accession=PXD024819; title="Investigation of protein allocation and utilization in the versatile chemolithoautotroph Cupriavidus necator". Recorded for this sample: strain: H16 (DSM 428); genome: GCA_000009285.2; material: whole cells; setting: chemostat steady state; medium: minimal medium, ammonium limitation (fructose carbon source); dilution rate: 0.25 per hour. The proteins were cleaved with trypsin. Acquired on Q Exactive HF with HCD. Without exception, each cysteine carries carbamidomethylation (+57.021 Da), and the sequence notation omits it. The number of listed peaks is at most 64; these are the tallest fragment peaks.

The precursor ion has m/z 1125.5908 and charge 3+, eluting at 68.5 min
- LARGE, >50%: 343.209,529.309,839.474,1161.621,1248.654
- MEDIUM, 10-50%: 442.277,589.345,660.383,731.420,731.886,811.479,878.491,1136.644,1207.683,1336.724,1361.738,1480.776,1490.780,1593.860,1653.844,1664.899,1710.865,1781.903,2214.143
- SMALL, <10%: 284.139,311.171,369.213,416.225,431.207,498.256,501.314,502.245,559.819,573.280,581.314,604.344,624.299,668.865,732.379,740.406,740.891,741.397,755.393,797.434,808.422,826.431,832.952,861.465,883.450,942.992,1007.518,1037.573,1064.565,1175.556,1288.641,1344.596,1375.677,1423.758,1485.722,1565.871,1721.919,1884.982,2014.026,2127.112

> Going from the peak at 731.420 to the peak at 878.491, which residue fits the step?
The distance between the peaks is 147.071, which fits the residue mass of phenylalanine (F), 147.068.

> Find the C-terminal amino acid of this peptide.
R, that is, arginine.

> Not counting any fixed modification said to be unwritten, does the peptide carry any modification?
No.

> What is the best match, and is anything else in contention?
RSTALPNVPTVAESGLAGYELSPWFAAFVPAR, probability 0.99

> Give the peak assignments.
y3 343.21
y4 442.28
y5 589.35
y6 660.38
y7 731.42
y8 878.49
y9 1064.57
y10 1161.62
y10(2+) 581.31
y11 1248.65
y12 1361.74
y13 1490.78
y14 1653.84
y15 1710.87
y16 1781.90
b4 416.23
b5 529.31
b7 740.41
b8 839.47
b10 1037.57
b11 1136.64
b12 1207.68
b12(2+) 604.34
b13 1336.72
b13(2+) 668.87
b14 1423.76
b15 1480.78
b15(2+) 740.89
b16 1593.86
b16(2+) 797.43
b17 1664.90
b17(2+) 832.95
b18 1721.92
b18(2+) 861.47
b19 1884.98
b19(2+) 942.99
b20 2014.03
b20(2+) 1007.52
b21 2127.11
b22 2214.14
b11-18(2+) 559.82
b15-18(2+) 731.89
b15-17(2+) 732.38
a5 501.31
a8 811.48
a16 1565.87
PW internal 284.14
PNV internal 311.17
PTVA internal 369.21
PWF internal 431.21
PTVAE internal 498.26
PWFA internal 502.25
PWFAA internal 573.28
b15(2+)+i 741.40

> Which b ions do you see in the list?
b4, b5, b7, b8, b10, b11, b12, b13, b14, b15, b16, b17, b18, b19, b20, b21 and b22.